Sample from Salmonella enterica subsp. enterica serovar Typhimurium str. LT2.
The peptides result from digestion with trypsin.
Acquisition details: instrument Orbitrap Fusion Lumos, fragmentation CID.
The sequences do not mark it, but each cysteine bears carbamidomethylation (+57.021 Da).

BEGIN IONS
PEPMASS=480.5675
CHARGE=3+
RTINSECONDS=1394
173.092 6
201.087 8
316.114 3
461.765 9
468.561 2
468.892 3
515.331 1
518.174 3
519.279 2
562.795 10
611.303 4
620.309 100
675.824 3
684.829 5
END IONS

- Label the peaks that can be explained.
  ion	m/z
y11^2+	620.309
y10^2+	562.795
y8^2+	461.765
b2	201.087
a2	173.092
y12^2+	684.829
y11-18^2+	611.303
b5	518.174
y12-18^2+	675.824
b3	316.114
y9^2+	519.279
y4	515.331

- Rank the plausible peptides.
  AEDSDAHQANIIR (confidence 99%)

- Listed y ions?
  y4, y8, y9, y10, y11 and y12.

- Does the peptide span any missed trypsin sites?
  Zero missed sites.

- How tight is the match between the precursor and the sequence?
  Calculation gives m/z 480.5673, hence an error of +0.4 ppm.